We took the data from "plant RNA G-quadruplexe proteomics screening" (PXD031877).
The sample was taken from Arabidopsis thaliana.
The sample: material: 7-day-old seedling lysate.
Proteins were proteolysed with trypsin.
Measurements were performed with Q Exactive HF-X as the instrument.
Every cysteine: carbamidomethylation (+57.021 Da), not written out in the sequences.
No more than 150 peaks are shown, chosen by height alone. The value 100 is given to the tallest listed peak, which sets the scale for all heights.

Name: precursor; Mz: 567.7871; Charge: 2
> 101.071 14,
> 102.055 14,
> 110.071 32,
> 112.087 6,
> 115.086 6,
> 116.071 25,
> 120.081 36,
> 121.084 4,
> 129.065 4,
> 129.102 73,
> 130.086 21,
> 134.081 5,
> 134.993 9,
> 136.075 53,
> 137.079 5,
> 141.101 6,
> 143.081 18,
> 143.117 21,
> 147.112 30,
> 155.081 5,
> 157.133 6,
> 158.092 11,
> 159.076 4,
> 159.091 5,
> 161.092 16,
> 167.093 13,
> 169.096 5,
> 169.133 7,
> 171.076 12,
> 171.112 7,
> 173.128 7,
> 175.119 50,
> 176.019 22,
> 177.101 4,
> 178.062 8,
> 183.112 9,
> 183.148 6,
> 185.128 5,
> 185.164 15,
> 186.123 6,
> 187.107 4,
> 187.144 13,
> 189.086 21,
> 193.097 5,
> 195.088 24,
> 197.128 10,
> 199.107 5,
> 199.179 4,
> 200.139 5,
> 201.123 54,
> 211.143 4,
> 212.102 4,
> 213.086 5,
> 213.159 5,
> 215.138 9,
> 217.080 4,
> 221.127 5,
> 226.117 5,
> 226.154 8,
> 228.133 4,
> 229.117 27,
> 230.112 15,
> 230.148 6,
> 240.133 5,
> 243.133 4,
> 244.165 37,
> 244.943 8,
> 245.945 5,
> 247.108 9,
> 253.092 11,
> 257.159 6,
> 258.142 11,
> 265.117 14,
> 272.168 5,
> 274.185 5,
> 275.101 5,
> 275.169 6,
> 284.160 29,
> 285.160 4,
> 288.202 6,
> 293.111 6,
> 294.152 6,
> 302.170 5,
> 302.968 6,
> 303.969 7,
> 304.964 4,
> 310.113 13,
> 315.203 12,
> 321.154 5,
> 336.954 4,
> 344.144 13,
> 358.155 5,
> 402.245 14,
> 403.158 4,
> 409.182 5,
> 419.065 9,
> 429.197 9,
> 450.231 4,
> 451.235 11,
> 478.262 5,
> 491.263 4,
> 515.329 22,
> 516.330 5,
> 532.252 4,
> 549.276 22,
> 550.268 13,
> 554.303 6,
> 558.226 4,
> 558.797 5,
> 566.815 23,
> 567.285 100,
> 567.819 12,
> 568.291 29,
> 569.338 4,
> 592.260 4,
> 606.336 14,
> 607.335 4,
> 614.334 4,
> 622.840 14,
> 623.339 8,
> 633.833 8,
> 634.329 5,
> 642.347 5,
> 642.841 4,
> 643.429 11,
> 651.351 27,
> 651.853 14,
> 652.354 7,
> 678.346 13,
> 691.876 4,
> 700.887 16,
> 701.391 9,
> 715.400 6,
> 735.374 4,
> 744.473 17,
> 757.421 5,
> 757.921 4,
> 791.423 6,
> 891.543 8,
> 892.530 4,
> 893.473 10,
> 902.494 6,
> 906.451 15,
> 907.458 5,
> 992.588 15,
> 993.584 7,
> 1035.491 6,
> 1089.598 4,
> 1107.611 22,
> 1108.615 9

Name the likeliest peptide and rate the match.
{"VEDIEAYAPK": "99%"}

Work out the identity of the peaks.
102.055 immonium E, 129.102 y1-H2O, 130.086 y1-NH3, 136.075 immonium Y, 137.079 immonium Y 13C, 147.112 y1, 201.123 a2, 226.154 y2-H2O, 229.117 b2, 244.165 y2, 315.203 y3, 344.144 b3, 429.197 int(DIEA), 478.262 y4, 678.346 y6, 791.423 y7, 906.451 y8, 907.458 y8 13C, 1035.491 y9

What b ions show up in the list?
b2 and b3.